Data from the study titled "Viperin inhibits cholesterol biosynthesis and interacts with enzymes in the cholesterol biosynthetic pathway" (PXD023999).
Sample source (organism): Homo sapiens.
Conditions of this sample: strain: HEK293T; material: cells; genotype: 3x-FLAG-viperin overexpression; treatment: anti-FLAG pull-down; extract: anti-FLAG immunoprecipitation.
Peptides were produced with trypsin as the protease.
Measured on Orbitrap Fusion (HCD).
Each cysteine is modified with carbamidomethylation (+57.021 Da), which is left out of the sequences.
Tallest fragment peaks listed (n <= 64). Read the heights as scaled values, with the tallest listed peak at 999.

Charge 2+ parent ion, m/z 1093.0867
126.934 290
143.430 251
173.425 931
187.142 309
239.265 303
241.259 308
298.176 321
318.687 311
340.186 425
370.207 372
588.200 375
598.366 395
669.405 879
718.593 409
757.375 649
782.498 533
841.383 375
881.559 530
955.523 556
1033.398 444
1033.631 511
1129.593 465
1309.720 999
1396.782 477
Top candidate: EGMLASTVSQSNVVIAPAAIAR (prob. 0.60)
Neutral mass: 2184.159 Da
Peak identities:
126.934 290 ?
143.430 251 ?
173.425 931 ?
187.142 309 ?
239.265 303 ?
241.259 308 ?
298.176 321 ?
318.687 311 ?
340.186 425 ?
370.207 372 ?
588.200 375 ?
598.366 395 y6
669.405 879 y7
718.593 409 ?
757.375 649 ?
782.498 533 y8
841.383 375 ?
881.559 530 y9
955.523 556 ?
1033.398 444 ?
1033.631 511 ?
1129.593 465 ?
1309.720 999 ?
1396.782 477 y14